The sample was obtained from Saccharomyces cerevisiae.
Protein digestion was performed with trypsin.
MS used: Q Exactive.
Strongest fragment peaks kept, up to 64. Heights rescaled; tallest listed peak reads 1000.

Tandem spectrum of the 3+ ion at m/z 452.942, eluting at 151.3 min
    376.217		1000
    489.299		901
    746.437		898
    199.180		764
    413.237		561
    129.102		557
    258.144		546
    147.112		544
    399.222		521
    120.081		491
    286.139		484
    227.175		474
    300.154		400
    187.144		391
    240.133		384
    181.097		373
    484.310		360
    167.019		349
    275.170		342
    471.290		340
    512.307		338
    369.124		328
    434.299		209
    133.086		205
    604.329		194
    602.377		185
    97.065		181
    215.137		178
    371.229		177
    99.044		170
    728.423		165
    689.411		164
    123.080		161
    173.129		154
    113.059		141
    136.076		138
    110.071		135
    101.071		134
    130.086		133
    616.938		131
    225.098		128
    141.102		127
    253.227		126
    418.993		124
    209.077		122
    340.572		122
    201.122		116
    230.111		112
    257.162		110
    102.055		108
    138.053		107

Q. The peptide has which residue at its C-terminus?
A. Lysine, i.e. K.

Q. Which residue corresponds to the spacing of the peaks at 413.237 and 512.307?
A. Gap: 99.070 | Match: valine (V) | Residue mass: 99.068

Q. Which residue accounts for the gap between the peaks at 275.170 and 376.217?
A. Gap of 101.047 observed, consistent with residue mass 101.048 for threonine (T).

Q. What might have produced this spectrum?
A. LLADVVGSILTQK
Estimated confidence: 99%
Lower-ranked matches: none

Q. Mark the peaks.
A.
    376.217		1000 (y3)
    489.299		901 (y4)
    746.437		898 (y7)
    199.180		764 (a2)
    413.237		561 (b4)
    129.102		557 (y1-H2O)
    258.144		546 (y2-NH3)
    147.112		544 (y1)
    399.222		521 (int LADV)
    120.081		491 (n/a)
    286.139		484 (int ADV)
    227.175		474 (b2)
    300.154		400 (int LAD)
    187.144		391 (int LT-CO)
    240.133		384 (n/a)
    181.097		373 (n/a)
    484.310		360 (a5)
    167.019		349 (n/a)
    275.170		342 (y2)
    471.290		340 (y4-H2O)
    512.307		338 (b5)
    369.124		328 (n/a)
    434.299		209 (n/a)
    133.086		205 (n/a)
    604.329		194 (n/a)
    602.377		185 (y5)
    97.065		181 (n/a)
    215.137		178 (int LT)
    371.229		177 (int GSIL)
    99.044		170 (n/a)
    728.423		165 (y7-H2O)
    689.411		164 (y6)
    123.080		161 (n/a)
    173.129		154 (int SI-CO)
    113.059		141 (n/a)
    136.076		138 (n/a)
    110.071		135 (n/a)
    101.071		134 (imm. Q)
    130.086		133 (y1-NH3)
    616.938		131 (n/a)
    225.098		128 (n/a)
    141.102		127 (n/a)
    253.227		126 (n/a)
    418.993		124 (n/a)
    209.077		122 (n/a)
    340.572		122 (n/a)
    201.122		116 (int SI)
    230.111		112 (int TQ)
    257.162		110 (y2-H2O)
    102.055		108 (n/a)
    138.053		107 (n/a)